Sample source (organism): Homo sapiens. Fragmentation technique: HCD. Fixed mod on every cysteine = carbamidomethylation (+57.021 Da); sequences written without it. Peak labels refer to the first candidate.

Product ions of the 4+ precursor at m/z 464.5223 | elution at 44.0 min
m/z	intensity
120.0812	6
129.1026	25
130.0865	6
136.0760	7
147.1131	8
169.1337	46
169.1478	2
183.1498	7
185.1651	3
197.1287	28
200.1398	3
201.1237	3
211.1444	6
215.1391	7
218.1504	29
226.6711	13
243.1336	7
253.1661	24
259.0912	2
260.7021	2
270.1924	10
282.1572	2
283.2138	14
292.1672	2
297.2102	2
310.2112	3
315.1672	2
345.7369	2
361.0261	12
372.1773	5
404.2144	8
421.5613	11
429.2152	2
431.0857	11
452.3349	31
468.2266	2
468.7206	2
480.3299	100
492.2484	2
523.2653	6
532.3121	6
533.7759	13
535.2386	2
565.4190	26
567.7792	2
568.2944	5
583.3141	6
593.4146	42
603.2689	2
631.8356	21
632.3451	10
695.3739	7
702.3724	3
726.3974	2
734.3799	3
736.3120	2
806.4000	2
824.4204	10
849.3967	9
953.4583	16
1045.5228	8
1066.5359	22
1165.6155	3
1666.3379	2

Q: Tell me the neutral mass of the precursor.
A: A neutral mass of 1854.060 Da follows from (m/z − 1.00728) × 4.

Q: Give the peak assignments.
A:
129.1026	y_1-H2O
130.0865	y_1-NH3
136.0760	Y immonium
147.1131	y_1
169.1337	int PV-CO
183.1498	int PL-CO
197.1287	int PV
200.1398	y_2-H2O
201.1237	y_2-NH3
211.1444	int PL
215.1391	int LE-CO
218.1504	y_2
243.1336	int LE
253.1661	b_2-NH3
259.0912	int EE
270.1924	b_2
292.1672	int YK
297.2102	b_5++
310.2112	int IPV
315.1672	y_3-H2O
345.7369	b_6++
372.1773	int LEE
404.2144	y_4
421.5613	y_11+++
452.3349	a_4
468.2266	y_8-H2O++
468.7206	y_8-NH3++
480.3299	b_4
492.2484	int EYKA
532.3121	y_5
533.7759	y_9++
535.2386	int LEEY
565.4190	a_5
583.3141	y_10++
593.4146	b_5
631.8356	y_11++
695.3739	y_6
806.4000	y_7-H2O
824.4204	y_7
953.4583	y_8
1066.5359	y_9
1165.6155	y_10

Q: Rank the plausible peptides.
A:
  LRPLIPVLEEYKADAK: 0.99